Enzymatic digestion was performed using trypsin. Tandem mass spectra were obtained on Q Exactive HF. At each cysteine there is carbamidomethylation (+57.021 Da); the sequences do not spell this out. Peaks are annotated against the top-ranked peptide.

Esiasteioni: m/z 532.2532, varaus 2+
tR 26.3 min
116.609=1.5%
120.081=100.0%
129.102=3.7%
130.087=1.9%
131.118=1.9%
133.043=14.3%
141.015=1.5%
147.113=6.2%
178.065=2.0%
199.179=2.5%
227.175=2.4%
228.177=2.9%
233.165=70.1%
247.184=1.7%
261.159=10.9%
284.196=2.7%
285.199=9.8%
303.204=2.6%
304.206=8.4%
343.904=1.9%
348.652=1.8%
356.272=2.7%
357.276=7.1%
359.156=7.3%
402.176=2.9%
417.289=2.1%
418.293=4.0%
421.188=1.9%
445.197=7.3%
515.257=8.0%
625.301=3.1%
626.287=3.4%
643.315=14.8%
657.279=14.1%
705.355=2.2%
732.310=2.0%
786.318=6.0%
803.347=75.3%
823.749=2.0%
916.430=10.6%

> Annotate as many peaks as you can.
y4 = 359.156, y5 +R = 515.257, y6 +Q = 643.315, y7 +C = 803.347, y7^2 = 402.176, y8 +L = 916.430, b2 +FL = 261.159, b3 +C = 421.188, b5 +QR = 705.355, y6-H2O = 625.301, y6-NH3 = 626.287, y7-NH3 = 786.318, a2 = 233.165, internal CQR = 445.197, immonium F = 120.081, immonium C(cam) = 133.043

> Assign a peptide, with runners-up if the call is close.
FLCQRPDGA, probability 99%

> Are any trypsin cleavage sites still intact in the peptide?
It has none.